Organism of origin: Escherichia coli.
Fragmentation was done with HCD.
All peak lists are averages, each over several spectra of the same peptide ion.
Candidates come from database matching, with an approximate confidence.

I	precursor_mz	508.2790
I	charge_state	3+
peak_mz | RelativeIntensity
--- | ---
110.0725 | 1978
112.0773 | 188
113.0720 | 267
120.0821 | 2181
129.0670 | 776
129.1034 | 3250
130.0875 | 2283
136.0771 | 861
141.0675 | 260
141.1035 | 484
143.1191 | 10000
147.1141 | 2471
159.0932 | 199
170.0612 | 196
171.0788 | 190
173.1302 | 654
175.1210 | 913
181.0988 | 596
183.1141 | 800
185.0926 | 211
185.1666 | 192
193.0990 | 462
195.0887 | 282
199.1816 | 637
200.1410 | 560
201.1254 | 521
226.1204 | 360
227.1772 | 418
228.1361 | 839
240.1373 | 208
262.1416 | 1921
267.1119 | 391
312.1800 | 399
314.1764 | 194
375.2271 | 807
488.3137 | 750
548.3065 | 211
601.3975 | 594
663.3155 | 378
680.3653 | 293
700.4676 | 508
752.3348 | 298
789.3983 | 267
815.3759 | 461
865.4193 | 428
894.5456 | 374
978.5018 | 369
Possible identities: {"[Carbamidomethyl]-IGAENSGHVILLDK": "98%"}
Calculated monoisotopic mass: 1521.8151 Da; Organism: Escherichia coli; Residues whose order the peaks leave open: I1-G2, A3-S6, G7-H8
Ion assignments: y(1) at 147.11, y(2) at 262.14, y(3) at 375.23, y(4) at 488.31, y(5) at 601.40, y(6) at 700.47, y(8) at 894.55, b(2) at 228.14, y(1)-H2O at 129.10, y(1)-NH3 at 130.09, a(1) at 143.12, a(2) at 200.14, internal GA at 129.07, internal GH at 195.09, internal IL-CO at 199.18, internal IL at 227.18, immonium H at 110.07